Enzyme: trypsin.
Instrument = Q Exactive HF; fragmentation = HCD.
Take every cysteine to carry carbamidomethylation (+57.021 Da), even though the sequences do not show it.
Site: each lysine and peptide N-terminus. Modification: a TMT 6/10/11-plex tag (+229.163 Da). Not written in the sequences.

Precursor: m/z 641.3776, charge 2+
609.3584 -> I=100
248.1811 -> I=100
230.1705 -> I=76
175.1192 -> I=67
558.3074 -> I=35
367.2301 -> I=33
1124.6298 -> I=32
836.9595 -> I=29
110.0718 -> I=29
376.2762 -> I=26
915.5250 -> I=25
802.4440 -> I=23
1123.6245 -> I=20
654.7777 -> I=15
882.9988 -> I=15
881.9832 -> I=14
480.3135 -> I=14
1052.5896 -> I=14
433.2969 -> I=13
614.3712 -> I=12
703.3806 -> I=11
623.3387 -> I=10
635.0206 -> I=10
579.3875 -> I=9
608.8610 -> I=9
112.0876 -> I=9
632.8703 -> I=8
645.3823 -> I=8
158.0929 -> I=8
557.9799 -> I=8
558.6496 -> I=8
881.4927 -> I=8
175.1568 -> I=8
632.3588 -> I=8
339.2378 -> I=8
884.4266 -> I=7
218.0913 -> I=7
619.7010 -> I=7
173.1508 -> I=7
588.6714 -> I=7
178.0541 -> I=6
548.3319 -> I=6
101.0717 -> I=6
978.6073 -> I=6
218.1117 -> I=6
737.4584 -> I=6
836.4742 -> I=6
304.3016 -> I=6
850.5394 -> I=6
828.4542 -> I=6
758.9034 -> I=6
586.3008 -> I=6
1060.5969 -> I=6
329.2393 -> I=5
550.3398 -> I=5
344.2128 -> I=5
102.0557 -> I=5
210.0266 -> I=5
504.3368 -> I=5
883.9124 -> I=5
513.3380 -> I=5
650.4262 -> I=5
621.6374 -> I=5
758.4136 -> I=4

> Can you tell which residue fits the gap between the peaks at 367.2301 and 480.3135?
Between the peaks lies a gap of 113.0834, matching leucine or isoleucine (L/I), for which the residue mass is 113.0841.

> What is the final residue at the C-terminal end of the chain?
R = arginine.

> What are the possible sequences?
* HIVASLQER - 99%

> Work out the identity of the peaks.
101.0717: Q immonium, 102.0557: E immonium, 110.0718: H immonium, 112.0876: R-NH3 immonium, 158.0929: y1-NH3, 175.1192: y1, 230.1705: cleaved tag, 339.2378: a1, 367.2301: b1, 480.3135: b2, 579.3875: b3, 632.8703: precursor-NH3^2+, 650.4262: b4, 703.3806: y6, 737.4584: b5, 802.4440: y7, 850.5394: b6, 915.5250: y8, 978.6073: b7

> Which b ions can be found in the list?
b1, b2, b3, b4, b5, b6 and b7.

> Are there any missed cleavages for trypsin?
Zero.

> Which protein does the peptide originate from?
Palmitoyltransferase ZDHHC5 (Zdhhc5, Q2THW7), residues 539 to 547.

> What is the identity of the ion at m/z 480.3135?
m/z 480.3135 represents b2, namely the first 2 residues (HI), charge 1+.